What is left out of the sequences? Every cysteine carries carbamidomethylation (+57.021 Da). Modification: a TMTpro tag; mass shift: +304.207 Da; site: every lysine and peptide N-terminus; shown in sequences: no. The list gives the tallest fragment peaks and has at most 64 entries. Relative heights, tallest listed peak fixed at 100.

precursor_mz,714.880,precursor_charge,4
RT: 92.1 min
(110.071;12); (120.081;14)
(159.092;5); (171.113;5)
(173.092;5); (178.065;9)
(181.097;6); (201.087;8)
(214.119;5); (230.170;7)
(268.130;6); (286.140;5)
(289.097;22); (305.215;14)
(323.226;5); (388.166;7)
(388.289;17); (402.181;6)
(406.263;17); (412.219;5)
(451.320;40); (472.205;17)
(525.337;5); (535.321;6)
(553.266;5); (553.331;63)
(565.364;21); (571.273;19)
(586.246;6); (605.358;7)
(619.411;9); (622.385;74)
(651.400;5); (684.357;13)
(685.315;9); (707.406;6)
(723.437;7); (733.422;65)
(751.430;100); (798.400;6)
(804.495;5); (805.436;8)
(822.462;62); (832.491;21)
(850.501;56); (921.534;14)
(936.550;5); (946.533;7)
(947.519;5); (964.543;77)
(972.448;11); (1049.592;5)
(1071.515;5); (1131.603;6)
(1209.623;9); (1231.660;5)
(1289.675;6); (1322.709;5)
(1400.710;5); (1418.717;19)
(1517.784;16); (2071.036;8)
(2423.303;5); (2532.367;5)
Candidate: TFPTVNPSTGEVICQVAEGNK 99%
Chemical formula: C112[13C]14H204N28[15N]4O40S | Cleavages seen: 13 of 20 | Protein match: Aldehyde dehydrogenase, mitochondrial (Aldh2, P11884) | Location: 55-75 | Measured neutral mass: 2855.491 Da | Order taken from the database: P3-T4, P7-V12, A17-E18
Peak annotations:
120.081  imm. F
171.113  internal VA
173.092  internal AE-CO
201.087  internal AE
214.119  internal VN
268.130  internal PST-H2O
286.140  internal PST
289.097  internal CQ
305.215  whole tag
388.166  internal CQV
402.181  internal ICQ
406.263  b(1)
412.219  internal PTVN
451.320  y(1)
472.205  internal PSTGE
525.337  a(2)
535.321  b(2)-H2O
553.331  b(2)
565.364  y(2)
571.273  internal PSTGEV
605.358  y(3)-NH3
622.385  y(3)
723.437  a(4)
733.422  b(4)-H2O
751.430  b(4)
805.436  y(5)-NH3
822.462  y(5)
832.491  b(5)-H2O
850.501  b(5)
921.534  y(6)
936.550  a(6)
946.533  b(6)-H2O
947.519  b(6)-NH3
964.543  b(6)
1049.592  y(7)
1131.603  b(8)-NH3
1209.623  y(8)
1231.660  b(9)-H2O
1289.675  b(10)-NH3
1322.709  y(9)
1418.717  b(11)-NH3
1517.784  b(12)-NH3

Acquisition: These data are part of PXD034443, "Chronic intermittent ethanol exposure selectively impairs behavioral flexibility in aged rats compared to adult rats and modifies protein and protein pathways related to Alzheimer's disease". Sample source (organism): Rattus norvegicus. Sample details: material: hippocampus; time: young adult (8 weeks old at start); tmt mix: ethanol gavage and water gavage rats; fraction: 3. Protein cleavage by trypsin. MS instrument: Q Exactive HF.